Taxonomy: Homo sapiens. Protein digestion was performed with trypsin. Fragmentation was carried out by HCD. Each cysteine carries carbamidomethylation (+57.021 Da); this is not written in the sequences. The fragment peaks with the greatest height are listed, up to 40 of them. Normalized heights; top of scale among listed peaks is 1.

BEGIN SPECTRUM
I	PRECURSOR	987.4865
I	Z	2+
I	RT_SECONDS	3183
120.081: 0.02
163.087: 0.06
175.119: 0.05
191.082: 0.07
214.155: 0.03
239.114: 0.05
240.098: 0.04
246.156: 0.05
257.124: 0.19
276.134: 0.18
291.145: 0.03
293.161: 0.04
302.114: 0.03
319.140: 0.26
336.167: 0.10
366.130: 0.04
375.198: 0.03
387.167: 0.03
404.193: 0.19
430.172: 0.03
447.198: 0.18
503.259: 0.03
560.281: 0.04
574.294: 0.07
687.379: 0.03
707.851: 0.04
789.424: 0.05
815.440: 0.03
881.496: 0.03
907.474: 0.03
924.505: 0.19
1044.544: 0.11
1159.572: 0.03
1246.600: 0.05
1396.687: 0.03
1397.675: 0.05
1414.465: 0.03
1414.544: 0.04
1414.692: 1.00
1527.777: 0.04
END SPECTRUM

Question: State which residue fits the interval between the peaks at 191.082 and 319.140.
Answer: The spacing comes out at 128.058. That corresponds to glutamine (Q), residue mass 128.059.

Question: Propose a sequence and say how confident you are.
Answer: [Carbamyl]-FQQIPASDTQQLAQEAR - 99%

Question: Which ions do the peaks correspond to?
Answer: 120.08: Imm-F, 163.09: a1, 175.12: y1, 191.08: b1, 246.16: y2, 257.12: int(QQ), 291.15: a2, 302.11: b2-17, 319.14: b2, 375.20: y3, 430.17: b3-17, 447.20: b3, 503.26: y4, 560.28: b4, 574.29: y5, 687.38: y6, 707.85: y13(2+), 815.44: y7, 1044.54: y9, 1159.57: y10, 1246.60: y11, 1396.69: y13-18, 1397.68: y13-17, 1414.69: y13, 1527.78: y14

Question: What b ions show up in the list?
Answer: b1, b2, b3 and b4.

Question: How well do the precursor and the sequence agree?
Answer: The error is -0.9 ppm relative to the theoretical m/z of 987.4874.

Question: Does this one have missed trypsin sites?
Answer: None were missed.

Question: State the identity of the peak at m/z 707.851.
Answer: The signal at m/z 707.851 corresponds to y13(2+), namely the last 13 residues (PASDTQQLAQEAR), charge 2+.